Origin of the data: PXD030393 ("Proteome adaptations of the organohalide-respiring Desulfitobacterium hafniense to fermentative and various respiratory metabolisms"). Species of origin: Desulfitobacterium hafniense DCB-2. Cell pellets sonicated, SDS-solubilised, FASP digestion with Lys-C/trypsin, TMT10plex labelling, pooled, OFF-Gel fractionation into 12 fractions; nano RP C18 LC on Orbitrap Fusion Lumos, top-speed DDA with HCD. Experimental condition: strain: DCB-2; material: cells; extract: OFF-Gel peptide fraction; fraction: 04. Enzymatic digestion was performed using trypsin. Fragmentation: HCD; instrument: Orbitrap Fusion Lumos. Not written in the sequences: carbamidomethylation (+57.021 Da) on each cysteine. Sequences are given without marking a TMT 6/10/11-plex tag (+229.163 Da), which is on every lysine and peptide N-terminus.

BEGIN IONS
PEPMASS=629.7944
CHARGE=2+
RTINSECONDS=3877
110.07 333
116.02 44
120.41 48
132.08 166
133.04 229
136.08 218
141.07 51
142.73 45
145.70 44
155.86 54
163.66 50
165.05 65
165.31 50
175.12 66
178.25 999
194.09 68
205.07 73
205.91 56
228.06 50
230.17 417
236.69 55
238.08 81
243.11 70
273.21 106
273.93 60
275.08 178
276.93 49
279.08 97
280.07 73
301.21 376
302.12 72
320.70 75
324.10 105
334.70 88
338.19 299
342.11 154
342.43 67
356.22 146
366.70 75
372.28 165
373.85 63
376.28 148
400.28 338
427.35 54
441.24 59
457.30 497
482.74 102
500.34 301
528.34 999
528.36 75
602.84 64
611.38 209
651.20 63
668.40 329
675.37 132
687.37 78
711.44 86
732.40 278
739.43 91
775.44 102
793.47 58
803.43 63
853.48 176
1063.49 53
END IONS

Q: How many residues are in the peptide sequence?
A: Residues: 10.

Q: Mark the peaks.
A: y(2) = 342.11 | b(1) = 301.21 | b(2) = 400.28 | b(3) = 457.30 | b(4) = 528.34 | b(5) = 675.37 | b(6) = 732.40 | b(7) = 803.43 | y(2)-H2O = 324.10 | b(5)-CH4SO = 611.38 | b(6)-CH4SO = 668.40 | b(7)-CH4SO = 739.43 | b(8)-CH4SO = 853.48 | a(1) = 273.21 | a(2) = 372.28 | a(4) = 500.34 | a(7) = 775.44 | int GAN = 243.11 | immonium C(cam) = 133.04 | immonium Y = 136.08 | cleaved tag = 230.17

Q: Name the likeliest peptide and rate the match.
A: AVGAM[Oxidation]GANCY, probability 0.99

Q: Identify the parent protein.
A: Beta-lactamase domain protein (Dhaf_3607, B8FQT7), residues 6 to 15.

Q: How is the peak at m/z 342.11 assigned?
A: Peak m/z 342.11 -> y(2): the last 2 residues (CY), charge 1+.

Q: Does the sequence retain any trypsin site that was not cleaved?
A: The peptide contains none.

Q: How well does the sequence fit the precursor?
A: With a calculated m/z of 629.7915, the error comes to +4.6 ppm.